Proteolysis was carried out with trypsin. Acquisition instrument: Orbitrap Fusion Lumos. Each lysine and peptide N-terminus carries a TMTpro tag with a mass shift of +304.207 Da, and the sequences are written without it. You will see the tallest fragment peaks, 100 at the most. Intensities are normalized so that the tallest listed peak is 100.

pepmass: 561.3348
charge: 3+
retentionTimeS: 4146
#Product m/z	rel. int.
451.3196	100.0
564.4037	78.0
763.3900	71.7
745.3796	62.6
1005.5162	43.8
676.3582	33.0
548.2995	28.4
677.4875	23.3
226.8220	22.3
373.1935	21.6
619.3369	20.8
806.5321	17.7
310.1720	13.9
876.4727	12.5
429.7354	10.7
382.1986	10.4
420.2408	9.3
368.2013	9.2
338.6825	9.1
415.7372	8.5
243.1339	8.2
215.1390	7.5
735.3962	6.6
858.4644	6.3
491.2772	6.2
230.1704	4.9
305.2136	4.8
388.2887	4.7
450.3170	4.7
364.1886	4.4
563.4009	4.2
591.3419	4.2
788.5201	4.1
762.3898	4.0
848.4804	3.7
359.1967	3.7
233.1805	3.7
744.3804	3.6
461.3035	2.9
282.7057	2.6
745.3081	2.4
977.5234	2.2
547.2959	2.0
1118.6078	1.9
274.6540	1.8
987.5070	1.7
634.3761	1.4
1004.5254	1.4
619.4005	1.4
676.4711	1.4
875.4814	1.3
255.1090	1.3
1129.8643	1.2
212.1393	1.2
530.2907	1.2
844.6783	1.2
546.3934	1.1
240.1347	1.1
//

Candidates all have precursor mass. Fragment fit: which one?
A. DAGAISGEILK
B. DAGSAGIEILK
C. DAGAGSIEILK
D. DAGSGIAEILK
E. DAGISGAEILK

DAGAGSIEILK, candidate C. Matched b and y ions per candidate: 12 for A, 12 for B, 14 for C, 11 for D and 11 for E.

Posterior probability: 0.99
Marked peaks: 451.3196 [y(1)]; 564.4037 [y(2)]; 282.7057 [y(2)++]; 677.4875 [y(3)]; 806.5321 [y(4)]; 420.2408 [b(1)]; 491.2772 [b(2)]; 548.2995 [b(3)]; 619.3369 [b(4)]; 676.3582 [b(5)]; 763.3900 [b(6)]; 876.4727 [b(7)]; 1005.5162 [b(8)]; 1118.6078 [b(9)]; 546.3934 [y(2)-H2O]; 788.5201 [y(4)-H2O]; 530.2907 [b(3)-H2O]; 745.3796 [b(6)-H2O]; 858.4644 [b(7)-H2O]; 987.5070 [b(8)-H2O]; 591.3419 [a(4)]; 735.3962 [a(6)]; 848.4804 [a(7)]; 977.5234 [a(8)]; 215.1390 [int(IE-CO)]; 243.1339 [int(IE)]; 305.2136 [cleaved tag]